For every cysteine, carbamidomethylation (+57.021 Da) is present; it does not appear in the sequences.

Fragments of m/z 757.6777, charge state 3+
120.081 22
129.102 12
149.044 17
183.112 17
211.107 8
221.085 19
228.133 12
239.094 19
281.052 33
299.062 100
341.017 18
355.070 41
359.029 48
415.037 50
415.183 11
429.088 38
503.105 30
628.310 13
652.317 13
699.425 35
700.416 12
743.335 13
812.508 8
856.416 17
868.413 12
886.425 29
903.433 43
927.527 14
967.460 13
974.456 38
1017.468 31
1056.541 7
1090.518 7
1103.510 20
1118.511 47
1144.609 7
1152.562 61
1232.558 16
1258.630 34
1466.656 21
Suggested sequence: LNPTSEYSFEEAFEQTGHGK 90%
Calculated mass: 2270.0128 Da | Precursor mass error: -0.7 ppm | Bonds covered: 6 of 19 | Source protein: Synaptic vesicle glycoprotein 2A-like (LOC113493379, A0A7E5VFR5) | Protein positions: 19-38 | Measured neutral mass: 2270.011 Da | Residues whose order the peaks leave open: L1-N2, P3-Y7, S8-F9, F13-K20
Ions assigned: Imm-F at 120.08; y1-18 at 129.10; b2-17 at 211.11; b2 at 228.13; y8 at 903.43; y9 at 974.46; y10 at 1103.51; y11 at 1232.56; y13 at 1466.66

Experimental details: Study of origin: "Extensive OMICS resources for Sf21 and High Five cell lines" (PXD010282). Organisms in this study: Spodoptera frugiperda and Trichoplusia ni. Recorded for this sample: strain: High Five; material: cells; extract: tryptic peptides, high pH reversed-phase prefractionated; method: MaxQuant Andromeda peak list, HCD FTMS. The digest was prepared with trypsin. Note that fragments of known charge are reported as if singly charged.